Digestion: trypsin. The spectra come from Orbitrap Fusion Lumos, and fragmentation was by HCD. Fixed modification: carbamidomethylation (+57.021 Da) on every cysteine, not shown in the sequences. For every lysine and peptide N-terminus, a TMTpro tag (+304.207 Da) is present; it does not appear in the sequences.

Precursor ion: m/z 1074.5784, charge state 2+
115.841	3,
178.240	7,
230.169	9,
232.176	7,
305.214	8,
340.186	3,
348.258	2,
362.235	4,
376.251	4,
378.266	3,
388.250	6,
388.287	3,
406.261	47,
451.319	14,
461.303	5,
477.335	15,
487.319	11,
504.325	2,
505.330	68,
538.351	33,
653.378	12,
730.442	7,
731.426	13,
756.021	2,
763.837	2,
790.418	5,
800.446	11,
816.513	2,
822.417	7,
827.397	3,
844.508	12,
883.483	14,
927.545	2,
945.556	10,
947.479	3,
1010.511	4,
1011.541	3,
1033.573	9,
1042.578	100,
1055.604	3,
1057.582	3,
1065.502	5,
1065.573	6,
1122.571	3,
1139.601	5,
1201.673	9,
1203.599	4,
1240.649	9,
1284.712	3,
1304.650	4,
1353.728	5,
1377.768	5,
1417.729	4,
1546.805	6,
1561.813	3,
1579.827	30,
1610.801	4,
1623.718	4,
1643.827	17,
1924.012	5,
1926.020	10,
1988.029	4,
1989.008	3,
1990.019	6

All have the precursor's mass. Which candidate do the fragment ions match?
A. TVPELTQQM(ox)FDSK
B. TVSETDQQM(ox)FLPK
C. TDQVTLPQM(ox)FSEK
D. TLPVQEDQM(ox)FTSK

Candidate A.

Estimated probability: 99%
Matched peaks: 1042.578 precursor-CH4SO++ | 505.330 b2 | 406.261 b1 | 538.351 y2 | 1579.827 y11-CH4SO | 1643.827 y11 | 477.335 a2 | 883.483 y5-CH4SO | 451.319 y1 | 731.426 b4 | 844.508 b5 | 653.378 y3 | 487.319 b2-H2O | 800.446 y4 | 945.556 b6 | 1201.673 b8 | 1240.649 y8-CH4SO | 305.214 whole tag | 822.417 y11++ | 1065.573 precursor-H2O++ | 1546.805 b11-CH4SO | 790.418 y11-CH4SO++ | 1353.728 y9-CH4SO | 1139.601 y7-CH4SO | 1417.729 y9 | 1610.801 b11 | 1304.650 y8 | 1203.599 y7 | 1284.712 b9-CH4SO | 1011.541 y6-CH4SO | 947.479 y5 | 1055.604 b7-H2O | 378.266 a1 | 340.186 int PEL | 816.513 a5 | 927.545 b6-H2O